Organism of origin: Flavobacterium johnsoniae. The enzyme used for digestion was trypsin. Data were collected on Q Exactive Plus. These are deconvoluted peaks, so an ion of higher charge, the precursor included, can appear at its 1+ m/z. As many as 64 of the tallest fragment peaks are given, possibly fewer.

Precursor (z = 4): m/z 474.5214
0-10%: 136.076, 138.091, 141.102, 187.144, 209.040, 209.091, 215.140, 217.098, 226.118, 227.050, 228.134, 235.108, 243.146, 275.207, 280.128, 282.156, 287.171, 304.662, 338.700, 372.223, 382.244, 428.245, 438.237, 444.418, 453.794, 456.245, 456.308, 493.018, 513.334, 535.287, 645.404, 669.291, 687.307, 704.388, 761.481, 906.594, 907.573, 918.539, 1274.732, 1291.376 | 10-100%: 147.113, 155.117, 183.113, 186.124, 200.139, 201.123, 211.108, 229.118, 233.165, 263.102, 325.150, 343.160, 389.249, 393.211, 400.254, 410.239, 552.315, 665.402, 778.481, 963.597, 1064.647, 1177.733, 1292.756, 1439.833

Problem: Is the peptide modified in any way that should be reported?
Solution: Nope.

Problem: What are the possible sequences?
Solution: EVNIFDITGKLIYNKK
Chance of being right: 0.99

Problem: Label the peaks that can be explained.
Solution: y9 = 1064.647, y11 = 1292.756, a2 = 201.123, b3-H2O = 325.150, y8 = 963.597, y4 = 552.315, internal NI-CO = 200.139, y12 = 1439.833, y6 = 778.481, y10 = 1177.733, b2-H2O = 211.108, b3 = 343.160, y5 = 665.402, internal GK = 186.124, b2 = 229.118, internal FD = 263.102, y1 = 147.113, y3 = 389.249, internal ITGK = 400.254, y11-H2O = 1274.732, y2 = 275.207, Y immonium = 136.076, internal FD-CO = 235.108, b4 = 456.245, internal NI = 228.134, internal TGK = 287.171, internal NK = 243.146, b4-H2O = 438.237, internal IT = 215.140, y4-NH3 = 535.287, y3-NH3 = 372.223, y7++ = 453.794, internal IT-CO = 187.144

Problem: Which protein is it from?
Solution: T9SS sorting signal type C domain-containing protein (SAMN05444388_1341, A0A1M5WDX0), residues 409 to 424.

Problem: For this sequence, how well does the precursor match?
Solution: Taking 474.5214 as the calculated m/z, the error equals +0.1 ppm.

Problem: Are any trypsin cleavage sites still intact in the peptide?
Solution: Missed cleavages: 2; C-terminal to K10 and K15.